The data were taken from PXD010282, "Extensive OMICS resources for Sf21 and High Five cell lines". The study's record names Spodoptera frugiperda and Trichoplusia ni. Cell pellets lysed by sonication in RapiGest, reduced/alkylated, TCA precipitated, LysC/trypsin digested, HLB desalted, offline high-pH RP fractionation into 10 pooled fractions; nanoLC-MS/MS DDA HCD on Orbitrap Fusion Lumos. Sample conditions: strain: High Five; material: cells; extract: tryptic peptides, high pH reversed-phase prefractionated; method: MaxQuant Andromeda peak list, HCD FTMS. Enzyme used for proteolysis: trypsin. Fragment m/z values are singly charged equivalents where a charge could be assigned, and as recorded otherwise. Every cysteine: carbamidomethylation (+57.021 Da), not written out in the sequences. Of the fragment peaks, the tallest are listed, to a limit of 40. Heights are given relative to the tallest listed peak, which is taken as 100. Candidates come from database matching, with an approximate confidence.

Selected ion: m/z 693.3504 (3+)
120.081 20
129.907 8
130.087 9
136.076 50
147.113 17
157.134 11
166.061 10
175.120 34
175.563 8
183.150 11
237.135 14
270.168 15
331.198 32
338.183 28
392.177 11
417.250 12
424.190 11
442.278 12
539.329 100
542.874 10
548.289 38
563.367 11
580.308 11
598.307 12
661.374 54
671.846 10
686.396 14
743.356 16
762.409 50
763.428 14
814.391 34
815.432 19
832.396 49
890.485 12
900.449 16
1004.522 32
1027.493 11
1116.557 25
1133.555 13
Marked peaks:
* 175.120 = y1 +R
* 417.250 = y3 +LE
* 548.289 = y4 +M
* 661.374 = y5 +L
* 762.409 = y6 +T
* 890.485 = y7 +Q
* 1004.522 = y8 +N
* 1133.555 = y9 +E
* 237.135 = b2 +VH
* 338.183 = b3 +T
* 598.307 = b5 +PY
* 832.396 = b7 +YA
* 1116.557 = y9-NH3
* 743.356 = b6-H2O
* 814.391 = b7-H2O
* 424.190 = int(PYY)
* 136.076 = immonium Y
Likeliest peptide: VHTPYYALENQTLMLER
Conf.: toss-up
Other contenders: VHTPYYALENQTIMLER, long shot
I/L variants: identical fragment masses.
Precursor neutral mass: 2077.029 Da